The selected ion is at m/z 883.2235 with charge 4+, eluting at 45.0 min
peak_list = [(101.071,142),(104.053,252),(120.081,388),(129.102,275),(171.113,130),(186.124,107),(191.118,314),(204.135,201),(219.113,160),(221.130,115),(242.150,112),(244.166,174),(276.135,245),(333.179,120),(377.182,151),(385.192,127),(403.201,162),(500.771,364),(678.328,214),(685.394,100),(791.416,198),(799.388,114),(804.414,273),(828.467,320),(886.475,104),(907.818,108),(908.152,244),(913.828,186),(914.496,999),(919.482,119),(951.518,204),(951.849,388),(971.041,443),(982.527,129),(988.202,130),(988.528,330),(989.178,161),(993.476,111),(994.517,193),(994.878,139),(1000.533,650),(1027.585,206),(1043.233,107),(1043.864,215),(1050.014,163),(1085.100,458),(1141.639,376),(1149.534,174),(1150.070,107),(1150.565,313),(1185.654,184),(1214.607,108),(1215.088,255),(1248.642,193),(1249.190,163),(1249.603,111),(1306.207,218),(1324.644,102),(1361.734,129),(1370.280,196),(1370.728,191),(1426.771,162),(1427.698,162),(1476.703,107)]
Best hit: IGMTFQIQDDVLDLIGDQKTIGKPVGSDIVEGK (prob. 99%)
PTMs: none; Elemental formula: C155H257N39O52S; Calculated mass: 3528.8386 Da; Explained intensity: 66%; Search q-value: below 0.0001; Protein match: Bifunctional short chain isoprenyl diphosphate synthase (idsA, Q6M172); Position in protein: 199-231; Taxon: Methanococcus maripaludis; Residues the ladder does not order: I1-G2, M3-T4, F5-Q6, G16-D17, Q18-I21, G22-K23, P24-V25, G26-V30, G32-K33
Marked peaks: 101.071 (immonium Q), 104.053 (immonium M), 120.081 (immonium F), 129.102 (y1-H2O), 171.113 (b2), 186.124 (y2-H2O), 204.135 (y2), 242.150 (int QI), 276.135 (int FQ), 333.179 (y3), 377.182 (int TFQ), 385.192 (b4-H2O), 403.201 (b4), 500.771 (y10 2+), 678.328 (b6), 685.394 (y20 3+), 791.416 (b7), 804.414 (y8), 828.467 (y16 2+), 913.828 (y26 3+), 914.496 (y18 2+), 919.482 (b8), 951.518 (y27 3+), 951.849 (y27 3+ 13C), 971.041 (y19 2+), 982.527 (y10-H2O), 1000.533 (y10), 1027.585 (y20 2+), 1043.233 (y29 3+), 1085.100 (y21 2+), 1141.639 (y22 2+), 1149.534 (b10), 1185.654 (y12), 1306.207 (y25 2+), 1361.734 (y26-NH3 2+), 1426.771 (y27 2+), 1476.703 (b13)

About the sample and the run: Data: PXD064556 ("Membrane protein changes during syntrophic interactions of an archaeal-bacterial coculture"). Species in the dataset: Nitratidesulfovibrio vulgaris str. Hildenborough and Methanococcus maripaludis S2. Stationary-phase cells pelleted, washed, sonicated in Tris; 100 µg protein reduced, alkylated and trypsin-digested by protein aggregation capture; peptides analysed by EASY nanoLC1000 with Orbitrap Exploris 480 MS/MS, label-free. Recorded for this sample: treatment: monoculture; material: whole cells; medium: CCMA medium, anaerobic, 37 °C; time: stationary phase. Proteins were subjected to digestion with trypsin. Acquisition details: instrument Orbitrap Exploris 480, fragmentation HCD.